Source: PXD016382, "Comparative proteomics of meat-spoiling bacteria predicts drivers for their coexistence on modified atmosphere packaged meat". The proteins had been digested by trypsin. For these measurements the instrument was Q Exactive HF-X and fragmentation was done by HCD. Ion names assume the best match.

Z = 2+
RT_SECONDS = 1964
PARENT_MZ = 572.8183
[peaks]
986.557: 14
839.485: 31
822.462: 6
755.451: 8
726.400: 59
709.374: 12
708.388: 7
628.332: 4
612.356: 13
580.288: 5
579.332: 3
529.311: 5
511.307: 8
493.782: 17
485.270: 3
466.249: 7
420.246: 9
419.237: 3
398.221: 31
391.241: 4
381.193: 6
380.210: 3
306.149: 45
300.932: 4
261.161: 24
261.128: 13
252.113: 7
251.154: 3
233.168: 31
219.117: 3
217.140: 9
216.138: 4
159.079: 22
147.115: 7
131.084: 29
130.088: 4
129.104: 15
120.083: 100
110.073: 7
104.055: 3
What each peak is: 147.115 y_1 | 261.161 y_2 | 398.221 y_3 | 511.307 y_4 | 612.356 y_5 | 726.400 y_6 | 839.485 y_7 | 420.246 y_7 2+ | 986.557 y_8 | 493.782 y_8 2+ | 159.079 b_2 | 306.149 b_3 | 419.237 b_4 | 129.104 y_1-H2O | 130.088 y_1-NH3 | 380.210 y_3-H2O | 381.193 y_3-NH3 | 708.388 y_6-H2O | 709.374 y_6-NH3 | 822.462 y_7-NH3 | 485.270 y_8-NH3 2+ | 131.084 a_2 | 391.241 a_4 | 219.117 internal AF | 251.154 internal IH | 252.113 internal HN | 466.249 internal NTIH | 110.073 Imm-H | 120.083 Imm-F
Best match: SAFINTIHNK
Certainty: almost certain
Monoisotopic mass: 1143.6037 Da; Precursor mass error: +16.1 ppm; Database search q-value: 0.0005; Protein: tRNA N6-adenosine threonylcarbamoyltransferase (tsaD, A0A1D2LWQ3); Species: Brochothrix thermosphacta; Observed mass: 1143.622 Da